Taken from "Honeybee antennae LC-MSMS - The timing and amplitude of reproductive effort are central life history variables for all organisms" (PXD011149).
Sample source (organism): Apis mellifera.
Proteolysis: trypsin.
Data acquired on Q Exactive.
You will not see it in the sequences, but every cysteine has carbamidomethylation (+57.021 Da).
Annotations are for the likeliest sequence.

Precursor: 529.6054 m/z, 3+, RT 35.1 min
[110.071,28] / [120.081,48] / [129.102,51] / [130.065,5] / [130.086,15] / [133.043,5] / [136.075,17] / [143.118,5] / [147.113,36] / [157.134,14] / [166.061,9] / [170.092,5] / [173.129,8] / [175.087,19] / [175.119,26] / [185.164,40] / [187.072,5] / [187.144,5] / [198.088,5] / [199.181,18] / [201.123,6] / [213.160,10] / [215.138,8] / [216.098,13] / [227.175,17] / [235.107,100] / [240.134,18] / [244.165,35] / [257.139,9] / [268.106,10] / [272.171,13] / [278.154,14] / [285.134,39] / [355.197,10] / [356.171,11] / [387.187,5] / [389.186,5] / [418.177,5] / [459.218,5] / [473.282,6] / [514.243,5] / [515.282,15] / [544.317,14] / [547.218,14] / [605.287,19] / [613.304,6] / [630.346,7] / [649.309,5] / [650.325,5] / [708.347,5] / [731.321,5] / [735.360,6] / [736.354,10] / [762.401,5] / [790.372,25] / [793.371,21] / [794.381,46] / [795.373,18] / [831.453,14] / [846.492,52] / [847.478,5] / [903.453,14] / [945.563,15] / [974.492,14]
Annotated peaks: 147.113 is y1, 244.165 is y2, 630.346 is y5, 790.372 is y6, 903.453 is y7, 974.492 is y8, 285.134 is b2, 356.171 is b3, 514.243 is b5, 613.304 is b6, 129.102 is y1-18, 130.086 is y1-17, 355.197 is y3-18, 257.139 is a2, 387.187 is internal EKE, 418.177 is internal CEK, 547.218 is internal CEKE, 110.071 is immonium H, 120.081 is immonium F, 133.043 is immonium C(cam)
Call: FHAASVALCEKEPK
How sure: 99%
Modifications: only the fixed ones
Molecular formula: C70H111N19O21S
Calculated monoisotopic mass: 1585.7923 Da
Precursor mass error: +1.3 ppm
Protein match: Uncharacterized protein LOC408421 (408421, A0A7M7RBU2)
Taxon: Apis mellifera
Precursor neutral mass: 1585.794 Da
Residues the ladder does not order: F1-H2, A4-S5, E10-E12